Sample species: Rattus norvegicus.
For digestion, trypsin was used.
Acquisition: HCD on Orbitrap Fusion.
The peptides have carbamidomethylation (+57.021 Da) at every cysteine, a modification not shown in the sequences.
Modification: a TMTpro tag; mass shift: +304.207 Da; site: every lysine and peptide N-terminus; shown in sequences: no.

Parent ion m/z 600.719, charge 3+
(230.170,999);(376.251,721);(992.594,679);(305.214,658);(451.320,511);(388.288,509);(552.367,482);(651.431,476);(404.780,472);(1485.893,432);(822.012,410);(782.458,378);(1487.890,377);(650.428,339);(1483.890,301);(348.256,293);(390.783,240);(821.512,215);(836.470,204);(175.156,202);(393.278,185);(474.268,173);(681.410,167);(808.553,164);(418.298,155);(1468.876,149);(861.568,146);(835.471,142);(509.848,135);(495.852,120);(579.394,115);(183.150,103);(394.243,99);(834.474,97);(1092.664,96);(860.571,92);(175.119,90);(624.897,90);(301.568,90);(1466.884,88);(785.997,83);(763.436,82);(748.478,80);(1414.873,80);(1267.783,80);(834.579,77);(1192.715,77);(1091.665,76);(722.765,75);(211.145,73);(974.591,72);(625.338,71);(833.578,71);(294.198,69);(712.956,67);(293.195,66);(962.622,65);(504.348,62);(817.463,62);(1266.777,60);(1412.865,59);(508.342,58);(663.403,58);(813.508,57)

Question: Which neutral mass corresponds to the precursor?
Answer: In daltons, 1799.135, from (m/z − 1.00728) × 3.

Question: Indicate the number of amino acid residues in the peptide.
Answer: Number of residues: 8.

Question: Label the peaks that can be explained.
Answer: {"y1 +K": 451.32, "y2 +T": 552.37, "y3 +E": 681.41, "y4 +T": 782.46, "y6 +PI": 992.59, "y7++ +K": 712.96, "b1 +A": 376.25, "b2 +K": 808.55, "b2++": 404.78, "b4++ +PI": 509.85, "b6++ +TE": 624.90, "y3-H2O": 663.40, "y6-H2O": 974.59, "a1": 348.26, "intact tag": 305.21}

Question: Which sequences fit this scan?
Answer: AKPITETK 99%

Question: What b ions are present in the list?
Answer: b1, b2, b4 and b6.

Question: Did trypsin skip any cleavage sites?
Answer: Missed sites: 0.

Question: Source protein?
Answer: Microtubule-associated protein (Map4, A0A8I5ZRQ1), residues 525 to 532.

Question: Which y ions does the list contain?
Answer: y1, y2, y3, y4, y6 and y7.